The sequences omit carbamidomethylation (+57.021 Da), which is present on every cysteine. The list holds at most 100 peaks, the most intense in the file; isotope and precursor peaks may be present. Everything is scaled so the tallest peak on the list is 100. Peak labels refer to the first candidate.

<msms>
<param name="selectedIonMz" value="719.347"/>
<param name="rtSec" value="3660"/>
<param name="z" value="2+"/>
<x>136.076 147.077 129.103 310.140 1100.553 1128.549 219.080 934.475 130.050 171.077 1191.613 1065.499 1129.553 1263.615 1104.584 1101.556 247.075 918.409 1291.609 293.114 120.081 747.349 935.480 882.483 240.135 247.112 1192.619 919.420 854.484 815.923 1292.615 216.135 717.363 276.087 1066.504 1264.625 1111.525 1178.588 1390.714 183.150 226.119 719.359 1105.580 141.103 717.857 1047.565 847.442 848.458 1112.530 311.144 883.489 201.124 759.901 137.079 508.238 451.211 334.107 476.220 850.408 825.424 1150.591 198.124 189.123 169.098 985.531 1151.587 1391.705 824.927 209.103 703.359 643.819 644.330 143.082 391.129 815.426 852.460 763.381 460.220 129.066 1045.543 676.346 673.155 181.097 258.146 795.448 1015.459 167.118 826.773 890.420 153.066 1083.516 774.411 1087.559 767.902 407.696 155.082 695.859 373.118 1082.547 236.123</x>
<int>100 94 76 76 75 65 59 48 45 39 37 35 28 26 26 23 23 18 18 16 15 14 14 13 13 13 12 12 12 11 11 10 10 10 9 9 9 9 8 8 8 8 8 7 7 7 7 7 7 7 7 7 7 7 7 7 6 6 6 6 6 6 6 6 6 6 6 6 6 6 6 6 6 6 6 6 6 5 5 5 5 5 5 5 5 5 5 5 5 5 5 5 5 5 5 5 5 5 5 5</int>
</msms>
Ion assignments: 147.077 [y1+ +Q] | 310.140 [y2+ +Y] | 847.442 [y7+] | 934.475 [y8+ +S] | 1047.565 [y9+ +L] | 1104.584 [y10+ +G] | 1191.613 [y11+ +S] | 247.075 [b2+ +DM] | 334.107 [b3+ +S] | 391.129 [b4+ +G] | 747.349 [b7+ +LSR] | 918.409 [b9+ +NG] | 1015.459 [b10+ +P] | 508.238 [b10++] | 1128.549 [b11+ +I] | 1291.609 [b12+ +Y] | 129.066 [y1-H2O+] | 130.050 [y1-NH3+] | 293.114 [y2-NH3+] | 1087.559 [y10-NH3+] | 373.118 [b4-H2O+] | 1111.525 [b11-NH3+] | 219.080 [a2+] | 890.420 [a9+] | 1100.553 [a11+] | 1263.615 [a12+] | 155.082 [GP internal] | 201.124 [LS internal] | 240.135 [SGL-H2O internal] | 258.146 [SGL internal] | 136.076 [Y immonium] | 137.079 [Y immonium M+1] | 311.144 [y2+ M+1] | 919.420 [b9+ M+1] | 935.480 [y8+ M+1] | 1101.556 [a11+ M+1] | 1105.580 [y10+ M+1] | 1112.530 [b11-NH3+ M+1] | 1129.553 [b11+ M+1] | 1192.619 [y11+ M+1] | 1264.625 [a12+ M+1] | 1292.615 [b12+ M+1]
Likeliest peptide: DMSGLSRNGPIYQ
Estimated confidence: 0.99
Modified residues: none
Formula: C60H96N18O21S
Backbone bonds with an ion: 10 of 12
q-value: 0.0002

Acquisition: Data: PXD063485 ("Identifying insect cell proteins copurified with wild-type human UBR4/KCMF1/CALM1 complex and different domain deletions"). The origin of the sample is Trichoplusia ni. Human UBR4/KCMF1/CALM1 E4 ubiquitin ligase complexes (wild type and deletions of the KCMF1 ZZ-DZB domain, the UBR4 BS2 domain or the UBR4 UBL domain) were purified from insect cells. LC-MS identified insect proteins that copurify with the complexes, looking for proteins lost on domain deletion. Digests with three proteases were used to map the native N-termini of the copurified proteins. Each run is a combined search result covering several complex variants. The sample: strain: High Five cells; material: purified recombinant human UBR4/KCMF1/CALM1 complex with copurified insect proteins; extract: HisTrap affinity and size-exclusion purification. Digested with Asp-N. The instrument in this experiment was Orbitrap Exploris 480; ions were fragmented by HCD.